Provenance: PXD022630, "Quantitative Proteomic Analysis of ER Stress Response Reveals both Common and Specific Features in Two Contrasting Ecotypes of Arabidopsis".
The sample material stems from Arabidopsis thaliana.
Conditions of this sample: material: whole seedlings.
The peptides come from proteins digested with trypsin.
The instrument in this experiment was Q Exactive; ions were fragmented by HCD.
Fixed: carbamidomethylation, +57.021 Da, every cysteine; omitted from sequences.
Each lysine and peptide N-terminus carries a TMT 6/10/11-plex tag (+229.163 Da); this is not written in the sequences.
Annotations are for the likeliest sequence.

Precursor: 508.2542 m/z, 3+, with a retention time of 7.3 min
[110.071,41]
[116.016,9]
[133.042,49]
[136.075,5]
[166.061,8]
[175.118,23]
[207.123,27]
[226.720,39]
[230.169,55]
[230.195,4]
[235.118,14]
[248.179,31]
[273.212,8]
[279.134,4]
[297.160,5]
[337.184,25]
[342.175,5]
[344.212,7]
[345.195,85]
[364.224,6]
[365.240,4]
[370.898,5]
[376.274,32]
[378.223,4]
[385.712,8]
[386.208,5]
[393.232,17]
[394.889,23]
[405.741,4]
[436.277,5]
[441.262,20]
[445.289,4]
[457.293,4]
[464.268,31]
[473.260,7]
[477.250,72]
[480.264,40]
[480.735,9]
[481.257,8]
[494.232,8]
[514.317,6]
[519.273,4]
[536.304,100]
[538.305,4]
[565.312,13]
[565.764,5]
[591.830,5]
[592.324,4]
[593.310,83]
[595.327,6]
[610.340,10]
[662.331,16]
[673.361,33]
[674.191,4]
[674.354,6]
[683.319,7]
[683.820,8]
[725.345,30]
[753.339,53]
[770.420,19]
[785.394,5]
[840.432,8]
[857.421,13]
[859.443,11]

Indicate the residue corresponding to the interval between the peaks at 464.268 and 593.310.
A gap of 129.042 fits glutamate (E), residue mass 129.043.

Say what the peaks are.
y1	376.274
y2	536.304
y3	673.361
y3²⁺	337.184
y4	770.420
y4²⁺	385.712
y7²⁺	565.764
b1	393.232
b2	464.268
b3	593.310
b4	753.339
b6²⁺	494.232
y2-NH3	519.273
a1	365.240
a2	436.277
a3	565.312
a4	725.345
int(PH-CO)	207.123
int(PH)	235.118
Imm-H	110.071
Imm-C(cam)	133.042
Imm-Y	136.075
tag ion	230.169
y4²⁺+i	386.208
y3+i	674.354

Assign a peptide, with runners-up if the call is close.
1. YAECPHCK (high, 99%)

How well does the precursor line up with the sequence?
By calculation the m/z is 508.2564, which means an error of -4.3 ppm.

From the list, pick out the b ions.
b1, b2, b3, b4 and b6.

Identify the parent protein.
(thale cress) hypothetical protein (AT9943_LOCUS12062, A0A7G2EQI7), residues 26 to 33 (shared; other genes: 1).

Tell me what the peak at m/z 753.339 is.
It is b4 at m/z 753.339: the first 4 residues (YAEC), charge 1+.